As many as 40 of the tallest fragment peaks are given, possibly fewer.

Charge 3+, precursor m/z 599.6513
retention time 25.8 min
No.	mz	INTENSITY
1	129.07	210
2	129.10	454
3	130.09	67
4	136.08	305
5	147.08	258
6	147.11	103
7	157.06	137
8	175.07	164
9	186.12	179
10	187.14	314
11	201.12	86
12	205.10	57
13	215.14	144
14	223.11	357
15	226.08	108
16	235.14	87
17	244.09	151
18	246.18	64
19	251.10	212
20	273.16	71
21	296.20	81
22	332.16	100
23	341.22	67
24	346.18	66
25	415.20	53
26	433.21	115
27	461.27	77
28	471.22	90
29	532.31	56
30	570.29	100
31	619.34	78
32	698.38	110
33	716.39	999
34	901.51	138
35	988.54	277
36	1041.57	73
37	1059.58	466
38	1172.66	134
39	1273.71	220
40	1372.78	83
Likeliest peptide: SSSYVTIASGKPSASQVK 99%
Monoisotopic mass: 1795.9316 Da | Error: +0.3 ppm | Share of listed intensity explained: 86% | Order not fixed by the main ion series: S3-Y4, G10-K11, S15-Q16
Annotated peaks: 129.10 y1-H2O+ | 130.09 y1-NH3+ | 136.08 imm(Y) | 147.08 a2+ | 147.11 y1+ | 157.06 b2-H2O+ | 175.07 b2+ | 186.12 int. GK | 187.14 int. TI-CO | 201.12 int. VT | 215.14 int. TI | 223.11 int. SY-CO | 244.09 b3-H2O+ | 246.18 y2+ | 251.10 int. SY | 273.16 int. SGK | 461.27 y4+ | 471.22 int. PSASQ | 532.31 y5+ | 570.29 int. PSASQV | 619.34 y6+ | 698.38 y7-H2O+ | 716.39 y7+ | 901.51 y9+ | 988.54 y10+ | 1041.57 y11-H2O+ | 1059.58 y11+ | 1172.66 y12+ | 1273.71 y13+ | 1372.78 y14+

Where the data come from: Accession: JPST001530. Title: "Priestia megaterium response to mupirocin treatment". The sample derives from Priestia megaterium NBRC 15308 = ATCC 14581. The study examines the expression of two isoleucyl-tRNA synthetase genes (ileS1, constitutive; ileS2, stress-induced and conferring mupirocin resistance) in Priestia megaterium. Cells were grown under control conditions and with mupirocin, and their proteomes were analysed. The sample: strain: NBRC 15308 (ATCC 14581). Proteins were subjected to digestion with trypsin. Mass spectrometer: Q Exactive.